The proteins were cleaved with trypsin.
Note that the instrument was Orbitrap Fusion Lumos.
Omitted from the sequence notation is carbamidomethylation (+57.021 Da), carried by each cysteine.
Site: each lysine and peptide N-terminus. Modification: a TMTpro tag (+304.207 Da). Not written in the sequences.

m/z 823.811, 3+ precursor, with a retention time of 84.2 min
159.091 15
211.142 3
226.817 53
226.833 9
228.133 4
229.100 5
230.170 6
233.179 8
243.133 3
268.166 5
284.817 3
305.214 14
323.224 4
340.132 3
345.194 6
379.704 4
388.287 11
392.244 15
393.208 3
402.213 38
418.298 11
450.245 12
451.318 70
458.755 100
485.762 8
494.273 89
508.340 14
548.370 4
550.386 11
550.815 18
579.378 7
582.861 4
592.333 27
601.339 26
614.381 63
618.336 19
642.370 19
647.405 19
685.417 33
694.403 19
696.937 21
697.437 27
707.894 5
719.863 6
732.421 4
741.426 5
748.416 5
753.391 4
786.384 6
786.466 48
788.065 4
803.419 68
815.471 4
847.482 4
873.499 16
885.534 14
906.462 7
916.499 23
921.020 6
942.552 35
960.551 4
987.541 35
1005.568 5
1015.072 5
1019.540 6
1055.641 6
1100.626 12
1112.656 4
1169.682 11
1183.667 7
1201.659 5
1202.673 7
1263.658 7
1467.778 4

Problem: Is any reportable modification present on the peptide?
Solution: Negative.

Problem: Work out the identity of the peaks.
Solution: 228.133 (GGI internal), 305.214 (tag ion), 392.244 (b1), 451.318 (y1), 614.381 (y2), 618.336 (b3), 685.417 (y3), 786.384 (b5-NH3), 786.466 (y4), 803.419 (b5), 885.534 (y5), 916.499 (b6), 942.552 (y6), 987.541 (b7), 1055.641 (y7), 1100.626 (b8), 1112.656 (y8), 1169.682 (y9), 1183.667 (b9-H2O), 1201.659 (b9), 1202.673 (b9 isotope)

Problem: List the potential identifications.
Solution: SPEANLALTVGGIGVTAYK
Probability correct: 99%

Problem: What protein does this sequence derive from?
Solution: CUB domain-containing protein (Bd1247, Q6MNK4), residues 711 to 729.

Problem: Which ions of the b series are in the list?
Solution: b1, b3, b5, b6, b7, b8 and b9.

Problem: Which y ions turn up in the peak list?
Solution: y1, y2, y3, y4, y5, y6, y7, y8 and y9.